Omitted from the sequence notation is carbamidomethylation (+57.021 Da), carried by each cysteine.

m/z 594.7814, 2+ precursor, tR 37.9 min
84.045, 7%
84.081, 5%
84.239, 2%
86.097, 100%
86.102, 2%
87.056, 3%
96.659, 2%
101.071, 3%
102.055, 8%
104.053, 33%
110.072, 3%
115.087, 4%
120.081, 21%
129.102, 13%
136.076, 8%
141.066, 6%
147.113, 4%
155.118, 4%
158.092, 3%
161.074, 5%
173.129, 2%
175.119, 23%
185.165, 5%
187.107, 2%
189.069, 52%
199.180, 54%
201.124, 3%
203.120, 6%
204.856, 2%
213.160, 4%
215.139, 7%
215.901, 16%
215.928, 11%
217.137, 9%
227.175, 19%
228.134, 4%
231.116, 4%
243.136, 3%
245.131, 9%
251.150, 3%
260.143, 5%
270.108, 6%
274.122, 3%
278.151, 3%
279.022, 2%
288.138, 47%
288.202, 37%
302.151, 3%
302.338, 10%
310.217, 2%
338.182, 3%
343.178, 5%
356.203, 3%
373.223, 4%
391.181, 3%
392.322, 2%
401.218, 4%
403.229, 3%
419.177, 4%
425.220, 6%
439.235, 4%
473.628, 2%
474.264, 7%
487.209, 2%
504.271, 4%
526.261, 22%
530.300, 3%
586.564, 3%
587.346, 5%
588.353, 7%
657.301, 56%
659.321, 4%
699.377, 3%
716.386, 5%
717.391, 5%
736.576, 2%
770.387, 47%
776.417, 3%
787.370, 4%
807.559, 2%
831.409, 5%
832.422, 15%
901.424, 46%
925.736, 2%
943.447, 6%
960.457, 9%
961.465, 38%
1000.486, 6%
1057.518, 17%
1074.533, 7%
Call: MGVMLMSTYR
Match probability: 0.99
Elemental formula: C50H85N13O14S3; Monoisotopic mass: 1187.5501 Da; Precursor error: -1.6 ppm; Share of listed intensity explained: 53%; Cleavages seen: 8 of 9; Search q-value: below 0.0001; Measured neutral mass: 1187.548 Da
Peak assignments:
86.097  L/I immonium
104.053  M immonium
136.076  Y immonium
158.092  y1-NH3
161.074  a2
175.119  y1
189.069  b2
203.120  int. VM-CO
217.137  int. ML-CO
231.116  int. VM
245.131  int. ML
260.143  a3
288.138  b3
338.182  y2
391.181  a4
401.218  int. GVML
419.177  b4
526.261  y4
657.301  y5
770.387  y6
901.424  y7
1000.486  y8
1057.518  y9
Probable second peptide in the scan: ILEDEIADLR, 2+, precursor 593.82. Ions: b2 227.175, y2 288.202, y3 403.229, y4 474.264, y5 587.346, y8 960.457

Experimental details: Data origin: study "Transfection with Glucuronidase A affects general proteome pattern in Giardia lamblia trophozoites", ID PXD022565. Biological source: Giardia duodenalis assemblage B. Experimental condition: strain: WBC6; material: trophozoites; genotype: wild type (untransfected); medium: modified TYI-S-33. The proteins were cleaved with trypsin. Mass spectrometer Q Exactive HF, fragmentation HCD.